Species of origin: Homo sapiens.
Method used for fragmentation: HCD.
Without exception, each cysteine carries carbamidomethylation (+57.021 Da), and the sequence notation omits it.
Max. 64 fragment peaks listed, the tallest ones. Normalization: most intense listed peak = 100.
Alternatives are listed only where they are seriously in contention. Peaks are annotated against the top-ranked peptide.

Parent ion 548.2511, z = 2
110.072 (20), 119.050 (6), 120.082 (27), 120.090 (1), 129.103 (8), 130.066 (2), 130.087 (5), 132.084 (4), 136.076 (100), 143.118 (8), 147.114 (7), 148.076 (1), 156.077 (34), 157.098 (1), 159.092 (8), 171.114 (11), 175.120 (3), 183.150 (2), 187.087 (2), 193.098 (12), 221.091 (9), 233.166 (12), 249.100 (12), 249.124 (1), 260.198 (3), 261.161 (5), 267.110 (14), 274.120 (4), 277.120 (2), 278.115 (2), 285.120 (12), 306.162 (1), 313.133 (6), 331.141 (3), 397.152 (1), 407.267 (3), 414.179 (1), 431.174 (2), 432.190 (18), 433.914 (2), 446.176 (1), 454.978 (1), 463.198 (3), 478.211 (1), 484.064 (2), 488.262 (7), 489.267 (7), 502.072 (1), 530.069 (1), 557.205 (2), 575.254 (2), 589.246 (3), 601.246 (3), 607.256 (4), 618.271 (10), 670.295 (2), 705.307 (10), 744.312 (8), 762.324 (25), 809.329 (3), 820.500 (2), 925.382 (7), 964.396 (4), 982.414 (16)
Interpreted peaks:
| m/z | ion |
|---|---|
| 110.072 | Imm-H |
| 120.082 | Imm-F |
| 136.076 | Imm-Y |
| 143.118 | a2 |
| 156.077 | y1 |
| 159.092 | Imm-W |
| 171.114 | b2 |
| 193.098 | GY-CO internal |
| 221.091 | GY internal |
| 249.124 | FE-CO internal |
| 267.110 | y2-H2O |
| 274.120 | SW internal |
| 277.120 | FE internal |
| 278.115 | GYG internal |
| 285.120 | y2 |
| 313.133 | GSW-H2O internal |
| 331.141 | GSW internal |
| 414.179 | y3-H2O |
| 432.190 | y3 |
| 463.198 | y7²⁺ |
| 478.211 | GSWF internal |
| 618.271 | y4 |
| 705.307 | y5 |
| 744.312 | y6-H2O |
| 762.324 | y6 |
| 925.382 | y7 |
| 964.396 | y8-H2O |
| 982.414 | y8 |
Call: LGYGSWFEH
ID confidence: very strong
Not ruled out: none close
Formula: C53H66N12O14; Monoisotopic mass: 1094.4821 Da; Intensity explained: 76%; Protein match: Sulfotransferase 4A1 (SULT4A1, Q9BR01); Precursor neutral mass: 1094.488 Da